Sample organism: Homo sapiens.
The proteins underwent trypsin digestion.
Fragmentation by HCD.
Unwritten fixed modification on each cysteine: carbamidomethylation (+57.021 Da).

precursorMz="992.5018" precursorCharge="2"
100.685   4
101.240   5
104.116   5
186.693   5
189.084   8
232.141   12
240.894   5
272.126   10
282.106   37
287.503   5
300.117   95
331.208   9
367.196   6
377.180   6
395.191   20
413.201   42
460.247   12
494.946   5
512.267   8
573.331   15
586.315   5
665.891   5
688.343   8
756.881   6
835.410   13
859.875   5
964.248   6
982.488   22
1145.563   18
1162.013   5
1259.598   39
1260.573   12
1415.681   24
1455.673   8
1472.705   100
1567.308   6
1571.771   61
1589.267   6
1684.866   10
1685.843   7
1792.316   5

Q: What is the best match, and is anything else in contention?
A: (+42.01)-EQIVGGVNYFFDIEVGR - 0.90

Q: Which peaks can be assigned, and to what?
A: y(2) +GR = 232.141, y(3) +V = 331.208, y(4) +E = 460.247, y(5) +I = 573.331, y(7) +FD = 835.410, y(8) +F = 982.488, y(9) +Y = 1145.563, y(10) +N = 1259.598, y(12) +GV = 1415.681, y(13) +G = 1472.705, y(14) +V = 1571.771, y(15) +I = 1684.866, b(2) +(+42.01)-EQ = 300.117, b(3) +I = 413.201, b(4) +V = 512.267, y(13)-NH3 = 1455.673, b(2)-H2O = 282.106, b(3)-H2O = 395.191, a(2) = 272.126, internal VNY = 377.180